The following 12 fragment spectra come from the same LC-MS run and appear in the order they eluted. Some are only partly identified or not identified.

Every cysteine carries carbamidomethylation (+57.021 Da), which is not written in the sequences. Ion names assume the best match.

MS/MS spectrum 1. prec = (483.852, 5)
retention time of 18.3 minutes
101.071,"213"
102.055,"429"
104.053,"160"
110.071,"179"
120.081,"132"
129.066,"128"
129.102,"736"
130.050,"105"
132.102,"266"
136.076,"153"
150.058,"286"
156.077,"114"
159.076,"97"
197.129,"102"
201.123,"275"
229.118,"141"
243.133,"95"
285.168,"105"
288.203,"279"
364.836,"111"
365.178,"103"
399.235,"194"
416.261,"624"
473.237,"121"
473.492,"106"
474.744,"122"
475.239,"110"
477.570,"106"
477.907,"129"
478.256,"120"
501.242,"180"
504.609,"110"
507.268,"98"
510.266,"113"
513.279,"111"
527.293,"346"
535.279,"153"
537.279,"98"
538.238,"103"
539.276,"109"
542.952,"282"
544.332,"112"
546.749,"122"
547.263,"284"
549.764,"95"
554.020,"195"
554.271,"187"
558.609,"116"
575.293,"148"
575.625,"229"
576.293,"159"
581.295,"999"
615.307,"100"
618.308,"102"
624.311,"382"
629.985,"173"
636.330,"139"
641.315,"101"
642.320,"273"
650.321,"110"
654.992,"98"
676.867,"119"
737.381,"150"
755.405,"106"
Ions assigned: [(132.102, "y1 +L"), (288.203, "y2 +R"), (416.261, "y3 +Q"), (285.168, "b2 +RQ"), (513.279, "b4 +VE"), (642.320, "b5 +E"), (755.405, "b6 +L"), (504.609, "b12^3+"), (542.952, "b13^3+ +D"), (581.295, "b14^3+ +D"), (624.311, "b15^3+ +E"), (399.235, "y3-NH3"), (527.293, "y4-NH3"), (101.071, "imm. Q"), (102.055, "imm. E")]
Best candidate: RQVEELKKKDQEDDEQQRL via the M+1 peak (confident, 98%)
Formula: C99H168N32O38
Protein: Rab GTPase-binding effector protein 1 (RABEP1, Q15276)
Order not fixed by the main ion series: R1-Q2, V3-E4, K7-E12

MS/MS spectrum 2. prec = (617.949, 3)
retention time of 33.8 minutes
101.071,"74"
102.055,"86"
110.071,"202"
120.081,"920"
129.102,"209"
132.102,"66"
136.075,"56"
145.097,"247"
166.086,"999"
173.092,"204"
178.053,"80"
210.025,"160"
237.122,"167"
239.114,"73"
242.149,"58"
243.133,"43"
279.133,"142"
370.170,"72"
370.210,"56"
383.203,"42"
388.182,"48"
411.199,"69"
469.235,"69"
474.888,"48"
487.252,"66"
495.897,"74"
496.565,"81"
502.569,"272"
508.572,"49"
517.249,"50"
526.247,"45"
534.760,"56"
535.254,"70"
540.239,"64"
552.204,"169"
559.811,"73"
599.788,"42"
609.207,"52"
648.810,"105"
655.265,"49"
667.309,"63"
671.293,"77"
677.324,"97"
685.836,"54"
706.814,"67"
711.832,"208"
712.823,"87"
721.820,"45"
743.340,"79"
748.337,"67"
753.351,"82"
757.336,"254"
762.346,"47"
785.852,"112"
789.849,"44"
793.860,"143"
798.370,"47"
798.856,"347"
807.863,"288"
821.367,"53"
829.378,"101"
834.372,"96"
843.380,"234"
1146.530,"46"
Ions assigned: [(166.086, "y1 +F"), (237.122, "y2 +A"), (173.092, "b2 +TA"), (411.199, "b4 +TH"), (540.239, "b5 +E"), (655.265, "b6 +D"), (534.760, "b9^2+ +KER"), (648.810, "b11^2+ +LD"), (677.324, "b12^2+ +G"), (757.336, "b13^2+ +C"), (807.863, "b14^2+ +T"), (843.380, "b15^2+ +A"), (526.247, "b9-NH3^2+"), (748.337, "b13-H2O^2+"), (798.856, "b14-H2O^2+"), (834.372, "b15-H2O^2+"), (145.097, "a2"), (383.203, "a4"), (239.114, "int TH"), (102.055, "imm. E"), (110.071, "imm. H"), (120.081, "imm. F")]
Best candidate: TATHEDKERLDGCTAF via the M+1 peak (confident, 99%)
Formula: C76H119N23O29S
Protein: Bifunctional 3'-phosphoadenosine 5'-phosphosulfate synthase 1 (PAPSS1, O43252)
Order not fixed by the main ion series: T1-A2, T3-H4, K7-R9, L10-D11

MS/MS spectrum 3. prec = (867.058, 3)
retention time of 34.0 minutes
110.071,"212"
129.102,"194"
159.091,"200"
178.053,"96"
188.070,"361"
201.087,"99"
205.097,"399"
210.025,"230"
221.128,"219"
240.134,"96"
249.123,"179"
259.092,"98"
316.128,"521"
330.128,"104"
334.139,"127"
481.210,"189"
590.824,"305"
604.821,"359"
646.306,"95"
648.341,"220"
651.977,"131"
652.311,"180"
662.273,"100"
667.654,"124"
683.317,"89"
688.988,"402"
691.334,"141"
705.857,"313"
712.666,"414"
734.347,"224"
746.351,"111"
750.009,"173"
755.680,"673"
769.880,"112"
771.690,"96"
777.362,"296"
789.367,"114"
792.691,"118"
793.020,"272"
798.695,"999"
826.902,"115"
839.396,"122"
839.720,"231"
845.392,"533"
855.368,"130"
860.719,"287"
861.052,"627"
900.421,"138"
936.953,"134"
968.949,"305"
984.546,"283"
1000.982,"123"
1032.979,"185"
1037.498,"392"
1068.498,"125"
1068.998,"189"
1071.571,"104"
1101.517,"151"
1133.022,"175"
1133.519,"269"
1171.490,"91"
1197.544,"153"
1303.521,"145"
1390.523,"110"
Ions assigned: [(205.097, "y1 +W"), (334.139, "y2 +E"), (662.273, "y5 +QAE"), (1390.523, "y11"), (984.546, "b8"), (1071.571, "b9 +S"), (604.821, "b10^2+ +H"), (648.341, "b11^2+ +S"), (705.857, "b12^2+ +D"), (769.880, "b13^2+ +Q"), (826.902, "b14^2+ +N"), (900.421, "b15^2+ +M(+15.99)"), (968.949, "b16^2+ +H"), (1032.979, "b17^2+ +Q"), (1068.498, "b18^2+ +A"), (1133.022, "b19^2+ +E"), (1197.544, "b20^2+ +E"), (316.128, "y2-H2O"), (240.134, "b2-H2O"), (845.392, "prec-CH4SO^3+"), (860.719, "prec-H2O^3+"), (861.052, "prec-NH3^3+"), (330.128, "int AEE"), (110.071, "imm. H"), (159.091, "imm. W"), (1068.998, "b18^2+ 13C"), (1133.519, "b19^2+ 13C")]
Best candidate: KEIRSQLESHSDQNM(+15.99)HQAEEW via the M+1 peak (confident, 99%)
Formula: C107H164N34O40S
Protein: Neurofilament medium polypeptide (NEFM, P07197)
Order not fixed by the main ion series: K1-E8

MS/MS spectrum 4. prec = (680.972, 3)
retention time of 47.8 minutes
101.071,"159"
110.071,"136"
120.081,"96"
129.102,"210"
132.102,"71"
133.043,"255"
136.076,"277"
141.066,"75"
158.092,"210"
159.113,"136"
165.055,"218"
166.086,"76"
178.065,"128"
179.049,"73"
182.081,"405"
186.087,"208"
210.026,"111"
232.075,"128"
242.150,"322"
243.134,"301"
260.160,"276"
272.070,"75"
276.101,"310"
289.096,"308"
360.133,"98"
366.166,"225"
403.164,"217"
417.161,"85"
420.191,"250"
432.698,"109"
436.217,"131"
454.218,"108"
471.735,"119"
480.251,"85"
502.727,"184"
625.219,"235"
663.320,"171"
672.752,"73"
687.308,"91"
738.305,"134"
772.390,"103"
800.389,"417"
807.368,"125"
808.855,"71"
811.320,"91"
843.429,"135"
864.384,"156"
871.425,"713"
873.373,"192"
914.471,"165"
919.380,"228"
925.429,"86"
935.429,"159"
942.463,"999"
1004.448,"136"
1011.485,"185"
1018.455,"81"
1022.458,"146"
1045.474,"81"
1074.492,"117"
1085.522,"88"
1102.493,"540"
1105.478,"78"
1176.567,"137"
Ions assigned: [(182.081, "y1 +Y"), (919.380, "y7"), (1018.455, "y8 +V"), (1105.478, "y9 +S"), (807.368, "b7"), (864.384, "b8 +G"), (432.698, "b8^2+"), (935.429, "b9 +A"), (1022.458, "b10 +S"), (808.855, "b15^2+"), (873.373, "b16^2+ +E"), (800.389, "b8-CH4SO"), (871.425, "b9-CH4SO"), (1004.448, "b10-H2O"), (502.727, "b10-H2O^2+"), (110.071, "imm. H"), (136.076, "imm. Y")]
Best candidate: TM(+15.99)SRSLDGASVN(+0.98)ENHEIY via the M+1 peak (tentative, 45%); or TM(+15.99)SRSLDGASVNEN(+0.98)HEIY via the M+1 peak (tentative, 40%)

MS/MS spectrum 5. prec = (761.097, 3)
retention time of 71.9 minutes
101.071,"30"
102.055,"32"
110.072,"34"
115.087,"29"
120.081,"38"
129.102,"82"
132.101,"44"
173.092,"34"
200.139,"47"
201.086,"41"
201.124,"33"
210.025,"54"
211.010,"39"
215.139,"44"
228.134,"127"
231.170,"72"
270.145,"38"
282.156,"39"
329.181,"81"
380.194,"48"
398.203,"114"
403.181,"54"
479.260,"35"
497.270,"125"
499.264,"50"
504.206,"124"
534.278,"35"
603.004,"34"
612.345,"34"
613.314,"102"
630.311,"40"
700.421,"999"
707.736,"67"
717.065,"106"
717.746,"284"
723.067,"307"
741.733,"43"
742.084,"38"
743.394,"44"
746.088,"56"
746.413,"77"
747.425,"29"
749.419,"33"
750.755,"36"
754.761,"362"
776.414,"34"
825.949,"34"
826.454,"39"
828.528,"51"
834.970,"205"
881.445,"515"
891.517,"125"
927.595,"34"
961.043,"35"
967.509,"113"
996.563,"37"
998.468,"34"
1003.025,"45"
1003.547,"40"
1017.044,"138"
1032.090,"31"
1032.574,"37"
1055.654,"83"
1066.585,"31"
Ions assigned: [(132.101, "y1 +L"), (231.170, "y2 +V"), (828.528, "y8"), (927.595, "y9 +V"), (1055.654, "y10 +Q"), (700.421, "y13^2+ +STR"), (834.970, "y16^2+ +PGD"), (891.517, "y17^2+ +L"), (717.746, "y21^3+"), (201.086, "b2 +EA"), (499.264, "b5 +AAR"), (612.345, "b6 +L"), (881.445, "b9 +PGD"), (613.314, "b12^2+ +STR"), (776.414, "b15^2+ +QVV"), (825.949, "b16^2+ +V"), (749.419, "y14-NH3^2+"), (826.454, "y16-NH3^2+"), (961.043, "y18-NH3^2+"), (996.563, "y19-NH3^2+"), (1032.090, "y20-NH3^2+"), (967.509, "b19-NH3^2+"), (1017.044, "b20-NH3^2+"), (1066.585, "b21-NH3^2+"), (102.055, "a1"), (173.092, "a2"), (754.761, "prec-H2O^3+"), (200.139, "int QV-CO"), (228.134, "int QV"), (101.071, "imm. Q")]
Best candidate: EAAARLPGDSTRQVVVRSGVVL via the M+1 peak (confident, 99%)
Formula: C97H170N32O31
Protein: Epimerase family protein SDR39U1 (SDR39U1, Q9NRG7)
Order not fixed by the main ion series: A3-R5, P7-D9, S10-R12, R17-V20

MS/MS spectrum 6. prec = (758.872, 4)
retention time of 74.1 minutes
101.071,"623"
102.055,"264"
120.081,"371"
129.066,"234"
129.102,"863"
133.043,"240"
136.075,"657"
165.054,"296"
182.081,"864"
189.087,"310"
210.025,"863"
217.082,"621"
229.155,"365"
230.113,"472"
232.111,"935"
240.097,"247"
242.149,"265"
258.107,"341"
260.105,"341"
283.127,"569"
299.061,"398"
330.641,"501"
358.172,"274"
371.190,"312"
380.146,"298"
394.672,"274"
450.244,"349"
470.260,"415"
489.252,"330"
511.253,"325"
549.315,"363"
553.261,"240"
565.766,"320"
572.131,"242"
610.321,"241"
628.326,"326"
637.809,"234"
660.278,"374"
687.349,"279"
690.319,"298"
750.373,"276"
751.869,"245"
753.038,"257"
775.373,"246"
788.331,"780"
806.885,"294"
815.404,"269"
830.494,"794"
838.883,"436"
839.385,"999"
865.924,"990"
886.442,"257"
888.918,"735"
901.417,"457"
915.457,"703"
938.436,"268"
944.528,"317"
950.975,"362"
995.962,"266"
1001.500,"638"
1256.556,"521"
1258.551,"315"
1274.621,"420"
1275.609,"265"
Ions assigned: [(182.081, "y1 +Y"), (553.261, "y4 +KDQ"), (690.319, "y5 +H"), (1274.621, "y10"), (637.809, "y10^2+"), (687.349, "y11^2+ +V"), (815.404, "y13^2+ +QQ"), (865.924, "y14^2+ +T"), (915.457, "y15^2+ +V"), (950.975, "y16^2+ +A"), (1001.500, "y17^2+ +T"), (660.278, "b5"), (330.641, "b5^2+"), (788.331, "b6 +Q"), (394.672, "b6^2+"), (901.417, "b7 +L"), (565.766, "b9^2+ +QT"), (806.885, "y13-NH3^2+"), (358.172, "int TQQ"), (371.190, "int EQL"), (101.071, "imm. Q"), (102.055, "imm. E"), (133.043, "imm. C(cam)"), (136.075, "imm. Y")]
Best candidate: KCQNEQLQTAVTQQVSQIQQHKDQY via the M+2 peak (confident, 99%)
Formula: C126H204N40O45S
Protein: General vesicular transport factor p115 (USO1, O60763)
Order not fixed by the main ion series: K1-E5, S16-Q20, K22-Q24

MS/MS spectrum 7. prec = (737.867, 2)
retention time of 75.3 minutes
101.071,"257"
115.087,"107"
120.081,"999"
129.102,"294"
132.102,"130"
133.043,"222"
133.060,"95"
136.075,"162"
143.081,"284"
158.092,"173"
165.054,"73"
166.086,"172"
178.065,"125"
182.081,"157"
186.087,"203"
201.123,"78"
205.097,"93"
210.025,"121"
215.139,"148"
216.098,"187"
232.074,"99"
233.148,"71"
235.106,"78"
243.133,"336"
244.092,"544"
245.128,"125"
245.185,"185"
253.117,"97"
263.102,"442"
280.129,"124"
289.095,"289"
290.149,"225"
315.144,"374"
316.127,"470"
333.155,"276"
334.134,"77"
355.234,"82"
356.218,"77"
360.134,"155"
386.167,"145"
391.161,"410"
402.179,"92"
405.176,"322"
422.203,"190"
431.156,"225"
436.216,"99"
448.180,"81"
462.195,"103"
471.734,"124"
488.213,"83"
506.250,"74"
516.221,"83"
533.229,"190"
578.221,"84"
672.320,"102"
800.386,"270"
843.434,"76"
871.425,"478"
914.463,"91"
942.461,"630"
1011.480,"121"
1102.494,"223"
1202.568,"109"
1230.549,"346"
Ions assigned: [(132.102, "y1 +L"), (245.185, "y2 +L"), (186.087, "b2 +NA"), (800.386, "b7"), (871.425, "b8 +A"), (436.216, "b8^2+"), (942.461, "b9 +A"), (471.734, "b9^2+"), (1102.494, "b10 +C"), (1230.549, "b11 +Q"), (672.320, "b12^2+ +L"), (355.234, "y3-H2O"), (356.218, "y3-NH3"), (158.092, "a2"), (843.434, "a8"), (914.463, "a9"), (360.134, "int ACQ"), (402.179, "int CQL"), (101.071, "imm. Q"), (133.043, "imm. C(cam)")]
Best candidate: NASERELAACQLL (confident, 99%)
Formula: C60H103N19O22S
Protein: Kinesin heavy chain isoform 5C (KIF5C, O60282)
Order not fixed by the main ion series: N1-A2, S3-L7

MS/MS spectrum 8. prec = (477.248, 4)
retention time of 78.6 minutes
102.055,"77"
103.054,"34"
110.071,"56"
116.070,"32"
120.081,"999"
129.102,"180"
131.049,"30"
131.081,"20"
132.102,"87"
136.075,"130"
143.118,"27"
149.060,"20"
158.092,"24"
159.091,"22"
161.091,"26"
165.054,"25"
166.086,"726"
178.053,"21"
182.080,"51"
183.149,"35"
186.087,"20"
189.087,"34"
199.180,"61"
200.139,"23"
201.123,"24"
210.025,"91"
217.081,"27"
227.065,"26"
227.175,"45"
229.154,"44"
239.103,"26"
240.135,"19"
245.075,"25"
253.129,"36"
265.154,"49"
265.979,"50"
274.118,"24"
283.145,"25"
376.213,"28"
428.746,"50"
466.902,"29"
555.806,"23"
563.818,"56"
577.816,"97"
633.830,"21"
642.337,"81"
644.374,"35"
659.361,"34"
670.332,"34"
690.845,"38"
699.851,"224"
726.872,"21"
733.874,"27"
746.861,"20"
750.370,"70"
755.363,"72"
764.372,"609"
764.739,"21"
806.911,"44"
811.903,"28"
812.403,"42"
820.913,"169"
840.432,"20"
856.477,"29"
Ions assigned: [(166.086, "y1 +F"), (265.154, "y2 +V"), (189.087, "b2 +ST"), (577.816, "b11^2+"), (642.337, "b12^2+ +E"), (699.851, "b13^2+ +D"), (466.902, "b13^3+"), (764.372, "b14^2+ +E"), (820.913, "b15^2+ +L"), (633.830, "b12-NH3^2+"), (690.845, "b13-H2O^2+"), (755.363, "b14-H2O^2+"), (811.903, "b15-H2O^2+"), (812.403, "b15-NH3^2+"), (161.091, "a2"), (217.081, "int ED-CO"), (227.065, "int ED-H2O"), (245.075, "int ED"), (102.055, "imm. E"), (120.081, "imm. F")]
Best candidate: STGGKRKDNPIEDELVF via the M+1 peak (fairly confident, 90%)
Formula: C82H133N23O29
Protein: Tripartite motif-containing protein 3 (TRIM3, O75382)
Order not fixed by the main ion series: S1-T2, G3-I11

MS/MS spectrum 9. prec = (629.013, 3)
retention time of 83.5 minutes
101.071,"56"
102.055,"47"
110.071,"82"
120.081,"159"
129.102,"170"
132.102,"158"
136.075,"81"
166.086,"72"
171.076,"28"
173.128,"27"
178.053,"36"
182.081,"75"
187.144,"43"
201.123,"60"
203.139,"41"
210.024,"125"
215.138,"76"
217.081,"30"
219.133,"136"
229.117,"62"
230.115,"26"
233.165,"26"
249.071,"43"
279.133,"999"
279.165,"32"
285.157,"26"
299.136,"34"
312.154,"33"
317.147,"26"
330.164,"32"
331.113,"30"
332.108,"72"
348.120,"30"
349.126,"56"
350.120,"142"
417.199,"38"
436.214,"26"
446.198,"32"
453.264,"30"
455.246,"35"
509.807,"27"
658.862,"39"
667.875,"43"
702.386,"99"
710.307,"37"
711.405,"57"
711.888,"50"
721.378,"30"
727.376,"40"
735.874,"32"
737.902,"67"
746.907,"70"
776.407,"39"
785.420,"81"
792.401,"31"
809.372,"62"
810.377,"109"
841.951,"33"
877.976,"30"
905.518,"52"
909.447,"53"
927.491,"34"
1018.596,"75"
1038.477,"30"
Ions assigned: [(182.081, "y1 +Y"), (279.133, "y2 +P"), (285.157, "b3 +LGN"), (905.518, "b8"), (453.264, "b8^2+"), (1018.596, "b9 +I"), (509.807, "b9^2+"), (667.875, "b12^2+ +STQ"), (746.907, "b14^2+ +SA"), (658.862, "b12-H2O^2+"), (702.386, "b13-H2O^2+"), (737.902, "b14-H2O^2+"), (173.128, "int IS-CO"), (201.123, "int IS"), (230.115, "int TQ"), (299.136, "int STQ-H2O"), (317.147, "int STQ"), (101.071, "imm. Q"), (102.055, "imm. E"), (110.071, "imm. H"), (136.075, "imm. Y")]
Best candidate: LGNEKIHLISTQSAIPY via the M+1 peak (confident, 99%)
Formula: C85H138N22O26
Protein: Fibrinogen gamma chain (FGG, P02679)
Order not fixed by the main ion series: L1-N3, E4-L8, S10-Q12, S13-A14

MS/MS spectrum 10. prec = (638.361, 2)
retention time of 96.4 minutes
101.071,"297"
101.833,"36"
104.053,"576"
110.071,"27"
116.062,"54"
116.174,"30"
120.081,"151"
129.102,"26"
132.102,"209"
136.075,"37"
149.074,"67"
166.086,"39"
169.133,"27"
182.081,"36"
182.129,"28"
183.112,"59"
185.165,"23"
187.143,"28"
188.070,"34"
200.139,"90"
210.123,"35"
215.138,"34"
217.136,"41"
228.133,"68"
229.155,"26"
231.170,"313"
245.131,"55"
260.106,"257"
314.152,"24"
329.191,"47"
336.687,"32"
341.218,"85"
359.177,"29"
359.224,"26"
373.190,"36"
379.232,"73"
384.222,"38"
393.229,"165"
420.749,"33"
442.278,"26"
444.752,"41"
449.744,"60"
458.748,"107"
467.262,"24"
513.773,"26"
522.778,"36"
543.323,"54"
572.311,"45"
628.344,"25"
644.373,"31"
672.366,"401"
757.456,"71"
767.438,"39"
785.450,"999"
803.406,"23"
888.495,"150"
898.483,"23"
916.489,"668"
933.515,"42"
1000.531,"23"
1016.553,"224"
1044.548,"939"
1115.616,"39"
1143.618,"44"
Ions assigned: [(132.102, "y1 +L"), (231.170, "y2 +V"), (359.224, "y3 +Q"), (329.191, "b3 +TAR"), (442.278, "b4 +I"), (543.323, "b5 +T"), (672.366, "b6 +E"), (336.687, "b6^2+"), (785.450, "b7 +L"), (393.229, "b7^2+"), (916.489, "b8 +M"), (458.748, "b8^2+"), (1044.548, "b9 +Q"), (522.778, "b9^2+"), (1143.618, "b10 +V"), (572.311, "b10^2+"), (341.218, "y3-H2O"), (767.438, "b7-H2O"), (384.222, "b7-H2O^2+"), (898.483, "b8-H2O"), (449.744, "b8-H2O^2+"), (513.773, "b9-H2O^2+"), (644.373, "a6"), (757.456, "a7"), (888.495, "a8"), (1016.553, "a9"), (1115.616, "a10"), (187.143, "int IT-CO"), (200.139, "int QV-CO"), (215.138, "int IT"), (217.136, "int LM-CO"), (228.133, "int QV"), (245.131, "int LM"), (260.106, "int MQ"), (359.177, "int MQV"), (373.190, "int LMQ"), (101.071, "imm. Q"), (104.053, "imm. M")]
Best candidate: TARITELMQVL via the M+1 peak (confident, 99%)
Formula: C55H99N15O17S
Protein: ATP-binding cassette sub-family D member 3 (ABCD3, P28288)
Order not fixed by the main ion series: T1-R3

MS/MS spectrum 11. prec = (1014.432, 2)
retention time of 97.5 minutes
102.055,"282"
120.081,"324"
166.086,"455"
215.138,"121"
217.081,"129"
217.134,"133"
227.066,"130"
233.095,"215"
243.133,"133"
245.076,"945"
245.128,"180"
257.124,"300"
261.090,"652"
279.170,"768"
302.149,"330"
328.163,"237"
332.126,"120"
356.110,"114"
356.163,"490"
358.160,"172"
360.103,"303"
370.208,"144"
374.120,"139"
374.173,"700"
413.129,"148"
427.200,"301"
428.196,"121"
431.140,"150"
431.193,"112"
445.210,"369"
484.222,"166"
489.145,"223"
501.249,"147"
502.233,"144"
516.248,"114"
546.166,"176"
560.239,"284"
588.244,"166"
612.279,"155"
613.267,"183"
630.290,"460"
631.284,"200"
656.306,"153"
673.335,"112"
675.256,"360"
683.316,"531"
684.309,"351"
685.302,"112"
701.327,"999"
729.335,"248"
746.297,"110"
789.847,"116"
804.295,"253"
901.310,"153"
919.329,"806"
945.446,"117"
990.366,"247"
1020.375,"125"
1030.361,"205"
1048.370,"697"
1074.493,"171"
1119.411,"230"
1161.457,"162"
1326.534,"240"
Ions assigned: [(166.086, "y1 +F"), (279.170, "y2 +L"), (1326.534, "y11"), (261.090, "b2 +EM"), (374.173, "b3 +L"), (445.210, "b4 +A"), (502.233, "b5 +G"), (630.290, "b6 +Q"), (701.327, "b7 +A"), (945.446, "b9 +PF"), (1074.493, "b10 +E"), (356.163, "b3-H2O"), (427.200, "b4-H2O"), (484.222, "b5-H2O"), (612.279, "b6-H2O"), (613.267, "b6-NH3"), (683.316, "b7-H2O"), (102.055, "a1"), (233.095, "a2"), (673.335, "a7"), (215.138, "int EL-CO"), (217.081, "int ED-CO"), (217.134, "int PF-CO"), (227.066, "int ED-H2O"), (243.133, "int EL"), (245.076, "int ED"), (245.128, "int PF"), (257.124, "int AGQ"), (328.163, "int AGQA"), (356.110, "int EDE-H2O"), (358.160, "int DEL"), (360.103, "int DED"), (370.208, "int LAGQ"), (374.120, "int EDE"), (431.140, "int EGED"), (431.193, "int PFEG"), (489.145, "int EDED"), (675.256, "int PFEGED"), (120.081, "imm. F")]
Best candidate: EMLAGQAPFEGEDEDELF via the M+1 peak (confident, 99%)
Formula: C88H127N19O34S
Protein: Protein kinase C beta type (PRKCB, P05771)
Order not fixed by the main ion series: E1-M2, P8-F9, G11-E16

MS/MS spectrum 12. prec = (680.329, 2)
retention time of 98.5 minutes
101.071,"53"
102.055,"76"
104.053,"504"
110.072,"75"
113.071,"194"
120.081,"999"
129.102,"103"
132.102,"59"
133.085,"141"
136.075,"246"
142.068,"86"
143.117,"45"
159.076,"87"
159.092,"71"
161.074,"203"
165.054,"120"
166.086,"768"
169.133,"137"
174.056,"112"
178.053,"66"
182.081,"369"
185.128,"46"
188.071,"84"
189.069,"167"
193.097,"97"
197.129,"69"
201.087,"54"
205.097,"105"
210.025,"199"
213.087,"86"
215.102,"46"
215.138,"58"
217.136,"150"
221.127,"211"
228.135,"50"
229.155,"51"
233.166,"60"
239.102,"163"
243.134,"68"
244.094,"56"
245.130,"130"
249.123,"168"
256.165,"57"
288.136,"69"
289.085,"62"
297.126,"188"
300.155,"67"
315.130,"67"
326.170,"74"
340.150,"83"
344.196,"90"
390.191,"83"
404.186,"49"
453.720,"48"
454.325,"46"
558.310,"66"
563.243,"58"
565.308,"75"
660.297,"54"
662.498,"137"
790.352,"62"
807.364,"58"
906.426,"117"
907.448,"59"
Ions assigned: [(166.086, "y1 +F"), (297.126, "y2 +M"), (249.123, "b2 +TF"), (563.243, "b5 +AEN"), (660.297, "b6 +P"), (807.364, "b7 +F"), (906.426, "b8 +V"), (221.127, "a2"), (256.165, "int VVG"), (288.136, "int VGM"), (315.130, "int AEN"), (344.196, "int PFV"), (102.055, "imm. E"), (104.053, "imm. M"), (120.081, "imm. F")]
Best candidate: TFAENPFVVGMF via the M+1 peak (confident, 99%)
Formula: C65H91N13O17S
Protein: Microtubule-associated serine/threonine-protein kinase 1 (MAST1, Q9Y2H9)
Order not fixed by the main ion series: T1-F2, A3-N5, V9-G10

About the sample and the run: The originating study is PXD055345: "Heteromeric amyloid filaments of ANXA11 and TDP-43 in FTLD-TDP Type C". Source organism: Homo sapiens. Conditions of this sample: material: prefrontal cortex, sarkosyl-insoluble filament extract; clinical group: FTLD-TDP type C; extract: sarkosyl-insoluble, chymotrypsin digest; fraction: 1. Digestion protease: chymotrypsin. Fragment spectra were generated by HCD and measured on Q Exactive Plus.